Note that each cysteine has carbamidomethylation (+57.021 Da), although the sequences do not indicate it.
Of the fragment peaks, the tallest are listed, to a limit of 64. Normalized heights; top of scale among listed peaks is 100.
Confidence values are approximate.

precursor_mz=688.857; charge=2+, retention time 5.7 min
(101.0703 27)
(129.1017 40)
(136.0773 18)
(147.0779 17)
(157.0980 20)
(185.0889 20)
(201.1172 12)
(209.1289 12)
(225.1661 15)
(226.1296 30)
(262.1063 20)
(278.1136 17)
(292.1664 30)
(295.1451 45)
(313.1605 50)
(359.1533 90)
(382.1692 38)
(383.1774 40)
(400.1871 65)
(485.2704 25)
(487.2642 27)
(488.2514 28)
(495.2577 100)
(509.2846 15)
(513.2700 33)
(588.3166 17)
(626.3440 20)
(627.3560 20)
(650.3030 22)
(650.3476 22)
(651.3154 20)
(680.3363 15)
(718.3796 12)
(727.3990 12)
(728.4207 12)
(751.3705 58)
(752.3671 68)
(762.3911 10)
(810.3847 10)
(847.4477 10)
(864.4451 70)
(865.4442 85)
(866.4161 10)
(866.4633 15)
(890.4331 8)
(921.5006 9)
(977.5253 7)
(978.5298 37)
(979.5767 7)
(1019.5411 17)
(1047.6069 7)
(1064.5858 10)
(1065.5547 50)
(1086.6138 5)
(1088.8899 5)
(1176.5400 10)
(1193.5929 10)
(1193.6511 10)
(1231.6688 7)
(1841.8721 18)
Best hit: SPQSIITYKPDQ [very high]
Share of listed intensity explained: 48% | Neutral mass: 1375.699 Da | Order taken from the database: S1-P2, Q3-S4, Y8-K9
Fragment annotation: 101.0703 -> imm Q; 136.0773 -> imm Y; 147.0779 -> y1; 157.0980 -> a2; 185.0889 -> b2; 262.1063 -> y2; 292.1664 -> internal YK; 295.1451 -> b3-H2O; 359.1533 -> y3; 382.1692 -> b4-H2O; 400.1871 -> b4; 485.2704 -> a5; 495.2577 -> b5-H2O; 513.2700 -> b5; 626.3440 -> b6; 650.3030 -> y5; 680.3363 -> parent-NH3++; 727.3990 -> b7; 751.3705 -> y6; 864.4451 -> y7; 977.5253 -> y8

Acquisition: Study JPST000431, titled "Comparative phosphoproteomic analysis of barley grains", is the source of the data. Recorded for this sample: organism: Hordeum vulgare; material: seed embryo; extract: phosphopeptide enrichment (HAMMOC). Protein cleavage by trypsin. The instrument was TripleTOF 5600.